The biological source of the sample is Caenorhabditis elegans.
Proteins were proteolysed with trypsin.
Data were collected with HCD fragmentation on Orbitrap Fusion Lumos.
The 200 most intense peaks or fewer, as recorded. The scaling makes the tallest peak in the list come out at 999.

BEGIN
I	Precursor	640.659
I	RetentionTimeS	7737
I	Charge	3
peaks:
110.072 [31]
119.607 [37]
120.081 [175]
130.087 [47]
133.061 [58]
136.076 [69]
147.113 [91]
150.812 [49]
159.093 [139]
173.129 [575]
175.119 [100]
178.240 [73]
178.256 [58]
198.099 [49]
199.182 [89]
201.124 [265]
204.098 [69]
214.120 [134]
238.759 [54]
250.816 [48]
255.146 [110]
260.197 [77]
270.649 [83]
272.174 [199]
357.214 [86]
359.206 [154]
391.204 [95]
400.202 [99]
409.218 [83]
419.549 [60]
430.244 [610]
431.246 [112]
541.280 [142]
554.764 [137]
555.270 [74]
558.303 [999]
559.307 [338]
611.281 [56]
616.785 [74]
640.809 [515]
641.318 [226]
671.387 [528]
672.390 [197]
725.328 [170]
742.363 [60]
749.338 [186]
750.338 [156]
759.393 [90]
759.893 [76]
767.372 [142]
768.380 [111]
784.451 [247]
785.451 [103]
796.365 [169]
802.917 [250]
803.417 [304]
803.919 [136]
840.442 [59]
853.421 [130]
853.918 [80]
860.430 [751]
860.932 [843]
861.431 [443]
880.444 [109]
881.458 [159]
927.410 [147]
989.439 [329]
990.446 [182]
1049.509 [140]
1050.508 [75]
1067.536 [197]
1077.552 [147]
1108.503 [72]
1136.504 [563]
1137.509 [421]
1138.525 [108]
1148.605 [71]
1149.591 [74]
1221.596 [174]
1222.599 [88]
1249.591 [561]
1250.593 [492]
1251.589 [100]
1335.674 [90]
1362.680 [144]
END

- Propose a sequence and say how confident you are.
  1. SLDSWRDEFLIQASPR: 0.99

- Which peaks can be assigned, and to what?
  120.081 (imm(F)) | 159.093 (imm(W)) | 173.129 (a2) | 175.119 (y1) | 201.124 (b2) | 255.146 (y2-NH3) | 270.649 (y5-H2O++) | 272.174 (y2) | 359.206 (y3) | 430.244 (y4) | 431.246 (y4 13C) | 541.280 (y5-NH3) | 558.303 (y5) | 559.307 (y5 13C) | 616.785 (b10-NH3++) | 671.387 (y6) | 672.390 (y6 13C) | 802.917 (y13++) | 803.417 (y13++ 13C) | 803.919 (y13++ 13C2) | 860.430 (y14++) | 860.932 (y14++ 13C) | 861.431 (y14++ 13C2) | 989.439 (b8) | 990.446 (b8 13C) | 1136.504 (b9) | 1137.509 (b9 13C) | 1221.596 (a10) | 1222.599 (a10 13C) | 1249.591 (b10) | 1250.593 (b10 13C) | 1251.589 (b10 13C2) | 1362.680 (b11)

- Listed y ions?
  y1, y2, y3, y4, y5, y6, y13 and y14.

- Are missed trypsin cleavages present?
  1 found, after R6.

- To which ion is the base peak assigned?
  Identity of m/z 558.303: y5 - the last 5 residues (QASPR), charge 1+.

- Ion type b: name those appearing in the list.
  b2, b8, b9, b10 and b11.